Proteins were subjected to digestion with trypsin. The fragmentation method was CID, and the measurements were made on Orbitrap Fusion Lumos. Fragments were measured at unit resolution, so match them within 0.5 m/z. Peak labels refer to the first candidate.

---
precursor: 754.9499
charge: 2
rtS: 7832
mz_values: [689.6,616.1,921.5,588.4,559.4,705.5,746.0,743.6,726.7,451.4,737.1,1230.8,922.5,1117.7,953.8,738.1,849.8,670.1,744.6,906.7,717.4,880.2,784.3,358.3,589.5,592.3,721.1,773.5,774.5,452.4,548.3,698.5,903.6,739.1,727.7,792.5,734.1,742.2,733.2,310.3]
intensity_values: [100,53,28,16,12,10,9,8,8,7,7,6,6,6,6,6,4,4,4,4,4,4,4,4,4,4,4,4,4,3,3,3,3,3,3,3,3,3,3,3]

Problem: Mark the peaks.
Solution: 588.4 [y_5+], 717.4 [y_6+], 592.3 [b_3+], 705.5 [b_4+], 792.5 [b_5+], 921.5 [b_6+], 1230.8 [b_9+], 903.6 [b_6-H2O+], 746.0 [p-H2O++], 589.5 [y_5+ M+1], 922.5 [b_6+ M+1]

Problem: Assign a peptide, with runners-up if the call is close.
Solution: (+304.21)-STVLSEPVLFL, 0.98